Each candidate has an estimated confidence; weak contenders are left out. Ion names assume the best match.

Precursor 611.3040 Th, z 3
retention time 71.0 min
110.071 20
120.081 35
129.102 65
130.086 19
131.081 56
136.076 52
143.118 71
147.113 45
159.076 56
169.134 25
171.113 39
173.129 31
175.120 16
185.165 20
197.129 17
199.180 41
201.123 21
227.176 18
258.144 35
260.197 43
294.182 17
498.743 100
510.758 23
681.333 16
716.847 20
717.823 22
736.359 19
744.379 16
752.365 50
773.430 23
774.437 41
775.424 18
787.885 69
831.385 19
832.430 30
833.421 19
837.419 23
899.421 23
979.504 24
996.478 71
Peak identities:
| m/z | ion |
|---|---|
| 143.118 | internal-AV-CO |
| 787.885 | y15++ |
| 129.102 | y1-H2O |
| 159.076 | b2 |
| 131.081 | a2 |
| 752.365 | y14++ |
| 147.113 | y1 |
| 260.197 | y2 |
| 171.113 | internal-AV |
| 120.081 | imm. F |
| 258.144 | b3 |
| 173.129 | internal-VT-CO |
| 979.504 | y9 |
| 837.419 | y16++ |
| 201.123 | internal-VT |
| 110.071 | imm. H |
| 716.847 | y13++ |
| 130.086 | y1-NH3 |
| 775.424 | y7 |
| 681.333 | y12++ |
Best hit: SAVAAAMNHFGVTEADLK
Confidence: very strong
Modified residues: none | Elemental formula: C79H126N22O26S | Calculated mass: 1830.8934 Da | Matched intensity: 55% | Bonds covered: 9 of 17 | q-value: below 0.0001 | Measured neutral mass: 1830.890 Da | Stretches of unproven order: S1-A2, M7-H9, F10-G11, V12-D16

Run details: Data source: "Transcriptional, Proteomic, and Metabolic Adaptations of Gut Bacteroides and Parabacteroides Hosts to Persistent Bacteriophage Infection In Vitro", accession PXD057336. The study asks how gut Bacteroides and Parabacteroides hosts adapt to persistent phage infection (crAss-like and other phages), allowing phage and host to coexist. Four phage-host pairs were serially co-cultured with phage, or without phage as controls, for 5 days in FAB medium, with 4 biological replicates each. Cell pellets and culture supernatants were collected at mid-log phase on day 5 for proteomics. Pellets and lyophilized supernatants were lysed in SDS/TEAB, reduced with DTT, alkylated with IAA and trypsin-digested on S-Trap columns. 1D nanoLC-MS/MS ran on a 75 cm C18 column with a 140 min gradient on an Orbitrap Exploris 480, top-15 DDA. Digest: trypsin. Spectra were recorded on Orbitrap Exploris 480 using HCD fragmentation.